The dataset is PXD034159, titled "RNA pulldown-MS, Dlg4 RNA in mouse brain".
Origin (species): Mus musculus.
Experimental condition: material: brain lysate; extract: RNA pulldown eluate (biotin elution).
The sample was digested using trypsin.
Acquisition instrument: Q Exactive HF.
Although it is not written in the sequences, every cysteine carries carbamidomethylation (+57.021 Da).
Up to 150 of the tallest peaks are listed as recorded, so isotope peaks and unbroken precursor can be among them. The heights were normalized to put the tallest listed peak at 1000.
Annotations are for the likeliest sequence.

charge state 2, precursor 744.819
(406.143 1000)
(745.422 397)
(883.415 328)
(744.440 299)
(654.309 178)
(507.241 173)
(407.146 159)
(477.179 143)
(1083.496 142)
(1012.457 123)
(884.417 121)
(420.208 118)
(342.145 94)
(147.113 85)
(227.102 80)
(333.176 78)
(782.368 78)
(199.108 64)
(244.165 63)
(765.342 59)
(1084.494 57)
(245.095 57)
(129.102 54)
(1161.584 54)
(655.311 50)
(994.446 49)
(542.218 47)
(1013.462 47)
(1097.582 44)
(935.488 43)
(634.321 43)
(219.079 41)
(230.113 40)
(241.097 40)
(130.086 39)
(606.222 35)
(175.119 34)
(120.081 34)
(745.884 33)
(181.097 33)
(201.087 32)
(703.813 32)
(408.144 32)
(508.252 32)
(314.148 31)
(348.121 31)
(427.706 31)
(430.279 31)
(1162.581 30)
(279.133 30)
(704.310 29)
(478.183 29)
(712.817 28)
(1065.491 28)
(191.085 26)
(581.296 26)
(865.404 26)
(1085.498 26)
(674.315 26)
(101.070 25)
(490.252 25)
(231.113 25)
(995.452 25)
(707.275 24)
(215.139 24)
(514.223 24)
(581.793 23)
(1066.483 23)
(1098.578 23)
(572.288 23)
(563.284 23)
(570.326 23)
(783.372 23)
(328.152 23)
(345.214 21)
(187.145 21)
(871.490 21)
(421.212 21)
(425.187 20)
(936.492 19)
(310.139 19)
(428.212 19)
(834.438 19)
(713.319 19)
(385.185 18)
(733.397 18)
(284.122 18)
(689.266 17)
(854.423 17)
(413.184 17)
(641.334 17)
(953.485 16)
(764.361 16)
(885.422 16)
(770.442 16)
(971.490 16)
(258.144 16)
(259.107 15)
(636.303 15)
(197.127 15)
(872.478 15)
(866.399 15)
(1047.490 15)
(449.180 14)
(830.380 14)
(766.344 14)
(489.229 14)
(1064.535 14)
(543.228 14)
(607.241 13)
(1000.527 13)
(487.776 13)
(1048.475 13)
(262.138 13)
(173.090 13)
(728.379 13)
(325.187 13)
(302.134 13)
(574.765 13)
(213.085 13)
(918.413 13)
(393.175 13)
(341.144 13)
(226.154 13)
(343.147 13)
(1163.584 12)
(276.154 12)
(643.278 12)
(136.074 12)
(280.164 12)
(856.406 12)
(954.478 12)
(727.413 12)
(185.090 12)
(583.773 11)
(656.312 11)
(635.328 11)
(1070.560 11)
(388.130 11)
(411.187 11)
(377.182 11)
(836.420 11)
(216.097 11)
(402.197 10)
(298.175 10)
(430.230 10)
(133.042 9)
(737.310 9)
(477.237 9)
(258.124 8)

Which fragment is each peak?
101.070,immonium Q
120.081,immonium F
129.102,y1-H2O
130.086,y1-NH3
147.113,y1
173.090,internal AE-CO
191.085,internal M[+15.9949]A-CO
201.087,internal AE
219.079,internal M[+15.9949]A
230.113,internal TQ
231.113,a2
241.097,b2-H2O
258.144,y2-H2O
259.107,b2
276.154,y2
284.122,internal AET-H2O
302.134,internal AET
333.176,y3
342.145,b3-CH4SO
343.147,b3-CH4SO 13C
348.121,internal M[+15.9949]AE
377.182,internal TQF
388.130,b3-H2O
402.197,y4-H2O
406.143,b3
407.146,b3 13C
413.184,b4-CH4SO
420.208,y4
421.212,y4 13C
477.179,b4
478.183,b4 13C
489.229,y5-H2O
507.241,y5
606.222,b5
636.303,y6-H2O
654.309,y6
655.311,y6 13C
656.312,y6 13C2
689.266,b6-H2O
707.275,b6
712.817,prec-CH4SO++
713.319,prec-CH4SO++ 13C
764.361,y7-H2O
765.342,y7-NH3
766.344,y7-NH3 13C
782.368,y7
783.372,y7 13C
865.404,y8-H2O
883.415,y8
884.417,y8 13C
885.422,y8 13C2
994.446,y9-H2O
995.452,y9-H2O 13C
1012.457,y9
1013.462,y9 13C
1065.491,y10-H2O
1083.496,y10
1084.494,y10 13C
1085.498,y10 13C2

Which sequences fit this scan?
[-17.0265]-QFM[+15.9949]AETQFSSGEK
Conf.: 99%
Probable second peptide in the scan: LTQSPM[+15.9949]PTVVPETTVAM[+15.9949]ATPK, 3+, precursor 744.38. Ions: b2 215.139, y2 244.165, y3 345.214, b4 430.230, y5 563.284, y6 634.321, b6 674.315, y8 834.438, y9 935.488, b9 971.490, y10 1064.535, b10 1070.560, y11 1161.584